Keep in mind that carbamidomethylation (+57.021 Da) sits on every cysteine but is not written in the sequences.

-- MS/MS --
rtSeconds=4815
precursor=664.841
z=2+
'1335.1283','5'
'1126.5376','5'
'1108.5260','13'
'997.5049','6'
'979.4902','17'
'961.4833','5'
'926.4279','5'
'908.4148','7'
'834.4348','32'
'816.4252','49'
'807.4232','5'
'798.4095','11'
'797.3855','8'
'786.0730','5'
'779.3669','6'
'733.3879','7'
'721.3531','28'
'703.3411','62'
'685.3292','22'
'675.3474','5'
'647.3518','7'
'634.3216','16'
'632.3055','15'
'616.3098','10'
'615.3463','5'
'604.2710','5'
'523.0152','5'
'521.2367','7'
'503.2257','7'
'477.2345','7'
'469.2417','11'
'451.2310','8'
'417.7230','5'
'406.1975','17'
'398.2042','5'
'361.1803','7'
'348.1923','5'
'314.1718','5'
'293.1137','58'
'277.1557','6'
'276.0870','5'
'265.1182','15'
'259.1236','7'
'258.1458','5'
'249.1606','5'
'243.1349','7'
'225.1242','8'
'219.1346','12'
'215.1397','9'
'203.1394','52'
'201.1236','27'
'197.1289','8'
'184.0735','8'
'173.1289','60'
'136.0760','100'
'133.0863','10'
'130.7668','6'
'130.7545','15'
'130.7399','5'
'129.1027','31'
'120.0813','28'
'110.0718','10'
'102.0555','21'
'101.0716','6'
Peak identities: [(102.0555, "E immonium"), (136.0760, "Y immonium"), (173.1289, "a2"), (201.1236, "b2"), (203.1394, "y2"), (215.1397, "int. EL-CO"), (225.1242, "int. EL-H2O"), (243.1349, "int. EL"), (249.1606, "int. IY-CO"), (258.1458, "b3"), (265.1182, "int. YE-CO"), (277.1557, "int. IY"), (293.1137, "int. YE"), (314.1718, "y3-H2O"), (348.1923, "int. YAI"), (398.2042, "b5-H2O"), (406.1975, "int. IYE"), (469.2417, "b6-H2O"), (477.2345, "y4-H2O"), (632.3055, "b7-H2O"), (703.3411, "b8-H2O"), (721.3531, "b8"), (816.4252, "b9-H2O"), (834.4348, "b9"), (979.4902, "b10-H2O"), (997.5049, "b10"), (1108.5260, "b11-H2O"), (1126.5376, "b11")]
Candidate sequences:
  TVGGTAYAIYELA [near certain]
Calculated mass: 1327.6660 Da; Share of listed intensity explained: 67%; Backbone bonds with an ion: 6 of 12; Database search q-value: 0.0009; Residues whose order the peaks leave open: T1-V2, G4-A8, L12-A13

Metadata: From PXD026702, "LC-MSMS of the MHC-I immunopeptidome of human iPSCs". The specimen is from Homo sapiens. Digestion protocol: none (no protease). Instrument of acquisition: Q Exactive HF.